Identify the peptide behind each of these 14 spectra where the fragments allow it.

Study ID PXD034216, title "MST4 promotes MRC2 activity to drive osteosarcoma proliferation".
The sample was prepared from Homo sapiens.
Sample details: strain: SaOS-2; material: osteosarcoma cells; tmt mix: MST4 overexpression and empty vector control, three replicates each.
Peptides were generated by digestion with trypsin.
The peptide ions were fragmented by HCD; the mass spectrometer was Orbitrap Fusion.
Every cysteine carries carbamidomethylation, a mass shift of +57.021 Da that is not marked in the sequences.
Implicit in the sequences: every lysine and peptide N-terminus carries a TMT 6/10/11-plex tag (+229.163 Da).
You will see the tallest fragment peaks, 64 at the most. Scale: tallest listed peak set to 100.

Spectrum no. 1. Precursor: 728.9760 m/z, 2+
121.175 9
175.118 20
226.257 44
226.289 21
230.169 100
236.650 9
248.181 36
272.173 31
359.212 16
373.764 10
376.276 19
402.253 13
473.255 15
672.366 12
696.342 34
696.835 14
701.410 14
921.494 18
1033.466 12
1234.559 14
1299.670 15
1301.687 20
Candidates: unidentified

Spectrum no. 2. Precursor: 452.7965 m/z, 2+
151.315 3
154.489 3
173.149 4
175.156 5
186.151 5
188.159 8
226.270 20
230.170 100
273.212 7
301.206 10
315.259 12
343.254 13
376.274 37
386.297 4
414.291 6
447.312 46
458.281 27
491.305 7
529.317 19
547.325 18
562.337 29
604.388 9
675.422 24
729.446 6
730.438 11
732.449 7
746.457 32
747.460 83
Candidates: no confident match

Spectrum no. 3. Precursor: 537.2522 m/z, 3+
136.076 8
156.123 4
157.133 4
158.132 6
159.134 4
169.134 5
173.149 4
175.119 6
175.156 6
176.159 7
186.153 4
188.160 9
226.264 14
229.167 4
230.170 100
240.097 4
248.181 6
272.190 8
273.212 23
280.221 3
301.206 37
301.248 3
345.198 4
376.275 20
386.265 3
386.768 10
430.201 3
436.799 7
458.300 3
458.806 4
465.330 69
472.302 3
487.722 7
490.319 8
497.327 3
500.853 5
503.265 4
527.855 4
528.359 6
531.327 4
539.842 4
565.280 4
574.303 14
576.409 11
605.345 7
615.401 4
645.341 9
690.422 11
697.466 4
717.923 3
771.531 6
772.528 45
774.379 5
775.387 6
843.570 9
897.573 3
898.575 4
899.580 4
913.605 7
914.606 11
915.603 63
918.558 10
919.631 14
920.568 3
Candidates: no peptide assigned

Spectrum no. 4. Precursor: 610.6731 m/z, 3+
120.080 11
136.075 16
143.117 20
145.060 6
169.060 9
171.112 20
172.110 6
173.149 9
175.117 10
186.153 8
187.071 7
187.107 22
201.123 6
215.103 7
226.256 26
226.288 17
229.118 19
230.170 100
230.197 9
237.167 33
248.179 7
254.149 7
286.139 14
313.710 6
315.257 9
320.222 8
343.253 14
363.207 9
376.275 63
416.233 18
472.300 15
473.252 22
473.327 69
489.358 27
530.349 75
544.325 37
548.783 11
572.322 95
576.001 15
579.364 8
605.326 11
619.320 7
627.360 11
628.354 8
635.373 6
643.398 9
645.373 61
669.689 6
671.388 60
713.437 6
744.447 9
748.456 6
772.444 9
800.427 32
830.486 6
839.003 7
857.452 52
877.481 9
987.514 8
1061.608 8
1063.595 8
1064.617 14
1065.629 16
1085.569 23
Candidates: unidentified

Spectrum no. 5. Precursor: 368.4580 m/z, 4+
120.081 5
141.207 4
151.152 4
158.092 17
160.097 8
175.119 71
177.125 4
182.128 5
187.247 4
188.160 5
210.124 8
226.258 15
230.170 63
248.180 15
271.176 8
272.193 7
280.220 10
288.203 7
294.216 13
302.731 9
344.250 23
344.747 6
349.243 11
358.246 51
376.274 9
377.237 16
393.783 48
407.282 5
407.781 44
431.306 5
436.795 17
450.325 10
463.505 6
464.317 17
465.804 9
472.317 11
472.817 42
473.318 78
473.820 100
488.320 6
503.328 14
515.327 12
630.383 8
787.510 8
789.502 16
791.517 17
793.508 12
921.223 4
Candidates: no confident match

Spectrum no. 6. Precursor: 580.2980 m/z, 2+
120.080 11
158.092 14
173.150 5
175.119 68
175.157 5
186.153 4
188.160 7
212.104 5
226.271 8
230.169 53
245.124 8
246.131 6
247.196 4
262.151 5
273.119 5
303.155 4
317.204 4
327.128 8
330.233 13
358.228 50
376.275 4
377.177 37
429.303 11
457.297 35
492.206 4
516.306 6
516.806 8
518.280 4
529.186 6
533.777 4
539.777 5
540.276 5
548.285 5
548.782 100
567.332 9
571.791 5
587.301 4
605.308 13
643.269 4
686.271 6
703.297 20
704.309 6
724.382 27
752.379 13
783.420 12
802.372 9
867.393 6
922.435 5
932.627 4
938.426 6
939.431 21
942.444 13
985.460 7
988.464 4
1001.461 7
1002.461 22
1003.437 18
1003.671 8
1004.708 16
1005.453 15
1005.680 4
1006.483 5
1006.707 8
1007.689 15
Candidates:
1. QVPNDSDR, probability 70%
Matched peaks: 158.092 y1-NH3; 175.119 y1; 230.169 whole tag; 273.119 y2-NH3; 327.128 int(PND); 330.233 a1; 358.228 b1; 377.177 y3; 429.303 a2; 457.297 b2; 492.206 y4; 529.186 int(PNDSD); 686.271 y6-NH3; 703.297 y6; 783.420 b5; 802.372 y7

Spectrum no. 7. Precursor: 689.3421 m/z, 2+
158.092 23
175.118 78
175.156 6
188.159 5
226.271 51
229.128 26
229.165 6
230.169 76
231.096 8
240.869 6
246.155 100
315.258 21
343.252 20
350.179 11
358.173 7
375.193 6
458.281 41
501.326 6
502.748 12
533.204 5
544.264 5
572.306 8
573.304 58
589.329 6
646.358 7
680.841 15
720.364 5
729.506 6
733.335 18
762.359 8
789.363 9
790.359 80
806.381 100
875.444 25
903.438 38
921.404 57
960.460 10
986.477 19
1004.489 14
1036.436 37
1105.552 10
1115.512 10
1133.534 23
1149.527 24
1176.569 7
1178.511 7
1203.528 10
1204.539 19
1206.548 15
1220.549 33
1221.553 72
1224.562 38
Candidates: no confident match

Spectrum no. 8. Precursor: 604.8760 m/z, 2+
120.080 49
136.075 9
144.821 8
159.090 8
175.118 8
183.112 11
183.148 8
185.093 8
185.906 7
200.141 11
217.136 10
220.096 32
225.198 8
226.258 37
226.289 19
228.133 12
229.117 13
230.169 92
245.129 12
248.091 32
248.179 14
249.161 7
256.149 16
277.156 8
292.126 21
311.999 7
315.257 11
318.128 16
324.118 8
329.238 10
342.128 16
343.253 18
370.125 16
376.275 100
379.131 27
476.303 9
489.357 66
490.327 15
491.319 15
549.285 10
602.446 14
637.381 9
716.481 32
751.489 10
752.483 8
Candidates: unassigned

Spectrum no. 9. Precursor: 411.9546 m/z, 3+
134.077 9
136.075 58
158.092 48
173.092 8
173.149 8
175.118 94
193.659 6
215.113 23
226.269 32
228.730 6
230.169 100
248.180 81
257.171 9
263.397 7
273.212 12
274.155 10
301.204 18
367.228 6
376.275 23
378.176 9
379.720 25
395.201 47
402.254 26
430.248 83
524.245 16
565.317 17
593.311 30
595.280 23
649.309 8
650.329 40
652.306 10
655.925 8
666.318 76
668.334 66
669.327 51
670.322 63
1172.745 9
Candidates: unknown

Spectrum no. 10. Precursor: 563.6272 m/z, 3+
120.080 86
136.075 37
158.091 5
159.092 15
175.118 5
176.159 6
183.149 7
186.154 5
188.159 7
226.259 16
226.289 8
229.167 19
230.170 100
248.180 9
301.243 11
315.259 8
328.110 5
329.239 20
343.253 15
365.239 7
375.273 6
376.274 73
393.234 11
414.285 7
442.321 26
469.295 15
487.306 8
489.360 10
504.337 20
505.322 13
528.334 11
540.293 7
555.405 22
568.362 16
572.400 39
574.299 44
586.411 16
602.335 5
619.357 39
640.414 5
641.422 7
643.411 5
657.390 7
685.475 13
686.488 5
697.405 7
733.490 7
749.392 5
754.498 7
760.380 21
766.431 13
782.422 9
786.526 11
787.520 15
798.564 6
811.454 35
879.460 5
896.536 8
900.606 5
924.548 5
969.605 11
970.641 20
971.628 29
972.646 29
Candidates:
1. ATGDWFYDQK, probability 95%
Matched peaks: 120.080 F immonium; 136.075 Y immonium; 159.092 W immonium; 230.170 whole tag; 376.274 y1; 487.306 y2-NH3; 504.337 y2; 574.299 b4; 602.335 y3-NH3; 619.357 y3; 760.380 b5; 782.422 y4

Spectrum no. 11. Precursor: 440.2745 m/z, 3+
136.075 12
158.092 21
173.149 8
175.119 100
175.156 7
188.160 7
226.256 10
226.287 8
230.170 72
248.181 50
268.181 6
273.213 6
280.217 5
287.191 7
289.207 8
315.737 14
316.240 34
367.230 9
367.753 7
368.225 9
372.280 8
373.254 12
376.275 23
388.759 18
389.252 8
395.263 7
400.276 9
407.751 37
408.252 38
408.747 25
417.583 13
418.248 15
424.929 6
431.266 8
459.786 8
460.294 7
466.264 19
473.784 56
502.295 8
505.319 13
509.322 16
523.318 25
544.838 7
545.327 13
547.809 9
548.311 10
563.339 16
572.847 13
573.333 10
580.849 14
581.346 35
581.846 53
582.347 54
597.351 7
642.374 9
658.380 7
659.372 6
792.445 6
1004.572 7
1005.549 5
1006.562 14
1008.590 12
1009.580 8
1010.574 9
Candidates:
1. TKEEVVR, probability 55%
Matched peaks: 158.092 y1-NH3; 175.119 y1; 230.170 whole tag; 373.254 y3; 473.784 b4^2; 502.295 y4; 523.318 b5^2; 572.847 b6^2

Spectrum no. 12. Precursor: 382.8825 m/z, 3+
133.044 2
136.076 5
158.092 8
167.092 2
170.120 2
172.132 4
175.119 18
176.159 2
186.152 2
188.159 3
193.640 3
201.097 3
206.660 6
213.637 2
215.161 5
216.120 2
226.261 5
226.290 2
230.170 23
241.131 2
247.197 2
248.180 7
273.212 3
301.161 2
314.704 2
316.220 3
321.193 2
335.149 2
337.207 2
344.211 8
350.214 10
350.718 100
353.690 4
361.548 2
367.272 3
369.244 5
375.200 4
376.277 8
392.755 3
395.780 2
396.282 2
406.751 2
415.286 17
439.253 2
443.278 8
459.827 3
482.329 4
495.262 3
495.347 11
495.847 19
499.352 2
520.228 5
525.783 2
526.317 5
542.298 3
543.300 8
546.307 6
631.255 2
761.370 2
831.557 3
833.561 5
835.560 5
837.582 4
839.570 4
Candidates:
1. RLQGQCR, probability 80%
Matched peaks: 133.044 C(cam) immonium; 158.092 y1-NH3; 175.119 y1; 193.640 b1^2; 230.170 whole tag; 335.149 y2; 406.751 b5^2; 482.329 b2-NH3; 499.352 b2; 520.228 y4; 631.255 y5-NH3; 761.370 y6

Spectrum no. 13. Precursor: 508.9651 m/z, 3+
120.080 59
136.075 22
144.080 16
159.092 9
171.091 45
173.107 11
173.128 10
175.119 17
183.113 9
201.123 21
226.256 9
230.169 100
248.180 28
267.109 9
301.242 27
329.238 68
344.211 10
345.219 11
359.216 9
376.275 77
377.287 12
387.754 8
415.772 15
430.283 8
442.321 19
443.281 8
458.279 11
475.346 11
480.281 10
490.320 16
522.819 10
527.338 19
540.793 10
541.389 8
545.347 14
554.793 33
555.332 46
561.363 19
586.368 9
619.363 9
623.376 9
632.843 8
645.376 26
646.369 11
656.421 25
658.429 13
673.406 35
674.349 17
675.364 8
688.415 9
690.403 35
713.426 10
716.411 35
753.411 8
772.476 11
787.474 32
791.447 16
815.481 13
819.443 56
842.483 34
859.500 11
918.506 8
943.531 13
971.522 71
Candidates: unidentified

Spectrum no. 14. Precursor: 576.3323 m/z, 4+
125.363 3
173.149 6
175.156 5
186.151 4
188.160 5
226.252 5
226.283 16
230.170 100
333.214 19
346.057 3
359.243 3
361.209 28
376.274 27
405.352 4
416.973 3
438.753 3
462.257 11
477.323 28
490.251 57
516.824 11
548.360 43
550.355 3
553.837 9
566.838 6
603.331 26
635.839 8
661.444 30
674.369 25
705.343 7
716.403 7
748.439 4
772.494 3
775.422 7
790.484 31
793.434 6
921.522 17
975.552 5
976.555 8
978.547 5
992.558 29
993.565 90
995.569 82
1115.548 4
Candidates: none found